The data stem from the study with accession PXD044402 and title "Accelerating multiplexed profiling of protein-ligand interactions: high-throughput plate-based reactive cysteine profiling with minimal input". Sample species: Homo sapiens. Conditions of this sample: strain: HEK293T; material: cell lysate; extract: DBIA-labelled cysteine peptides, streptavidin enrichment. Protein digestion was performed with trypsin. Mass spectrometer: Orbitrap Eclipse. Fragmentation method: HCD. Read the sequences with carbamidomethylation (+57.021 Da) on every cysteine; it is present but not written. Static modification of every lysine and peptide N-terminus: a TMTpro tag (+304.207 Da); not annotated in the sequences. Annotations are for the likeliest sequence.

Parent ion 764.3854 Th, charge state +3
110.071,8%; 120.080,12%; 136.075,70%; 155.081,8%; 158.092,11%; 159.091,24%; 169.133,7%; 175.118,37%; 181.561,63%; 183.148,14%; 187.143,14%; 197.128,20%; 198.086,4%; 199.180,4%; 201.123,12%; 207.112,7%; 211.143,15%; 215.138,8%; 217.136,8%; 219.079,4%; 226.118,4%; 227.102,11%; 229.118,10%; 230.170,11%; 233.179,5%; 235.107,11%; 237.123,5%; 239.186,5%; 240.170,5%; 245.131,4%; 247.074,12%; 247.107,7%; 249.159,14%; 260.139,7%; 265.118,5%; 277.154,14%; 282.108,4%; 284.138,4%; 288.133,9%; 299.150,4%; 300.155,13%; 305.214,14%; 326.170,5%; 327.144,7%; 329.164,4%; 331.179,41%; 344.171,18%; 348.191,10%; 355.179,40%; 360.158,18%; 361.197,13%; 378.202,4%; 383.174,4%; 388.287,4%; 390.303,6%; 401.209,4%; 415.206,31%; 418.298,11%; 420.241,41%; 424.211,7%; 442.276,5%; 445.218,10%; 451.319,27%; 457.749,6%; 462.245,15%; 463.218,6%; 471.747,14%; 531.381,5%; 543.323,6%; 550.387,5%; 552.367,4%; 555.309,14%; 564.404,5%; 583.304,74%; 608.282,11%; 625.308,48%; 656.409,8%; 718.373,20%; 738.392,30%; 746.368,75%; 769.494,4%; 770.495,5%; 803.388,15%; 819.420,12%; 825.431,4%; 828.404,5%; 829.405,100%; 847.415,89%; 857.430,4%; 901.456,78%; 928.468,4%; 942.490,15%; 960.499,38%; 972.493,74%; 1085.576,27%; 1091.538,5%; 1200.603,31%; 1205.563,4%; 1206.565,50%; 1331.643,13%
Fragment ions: {"b4-18": 829.405, "b4": 847.415, "y6": 901.456, "b3": 746.368, "b2": 583.304, "y7": 972.493, "imm. Y": 136.075, "b7": 1206.565, "y4": 625.308, "b1": 420.241, "b5": 960.499, "y1": 175.118, "y9": 1200.603, "y5": 738.392, "y8": 1085.576, "imm. W": 159.091, "a3": 718.373, "int TL-18": 197.128, "int LMD": 360.158, "y2-17": 344.171, "b5-18": 942.490, "y3": 462.245, "tag ion": 305.214, "int YI": 277.154, "a2": 555.309, "int YI-28": 249.159, "int TL-28": 187.143, "y2": 361.197, "y10": 1331.643, "int DIA": 300.155, "int MD": 247.074, "int DI-28": 201.123, "a4": 819.420, "int AY": 235.107, "y1-17": 158.092, "y4-17": 608.282, "int IAY": 348.191, "y3-17": 445.218, "int DI": 229.118, "int TW": 288.133, "int TL": 215.138, "int LM-28": 217.136, "int TW-28": 260.139, "int AY-28": 207.112, "int YT-18": 247.107, "int DIAY": 463.218, "int YT-28": 237.123, "int YT": 265.118, "b6": 1091.538, "int YTL": 378.202, "int LM": 245.131, "int MD-28": 219.079}
Hits:
#1 DYYTLMDIAYIYTWR (0.99)
PTMs: only the fixed ones; Calculated mass: 2290.1305 Da; Share of listed intensity explained: 73%; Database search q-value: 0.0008; From protein: Polycomb complex protein BMI-1 (BMI1, P35226); Measured neutral mass: 2290.134 Da; Residues whose order the peaks leave open: none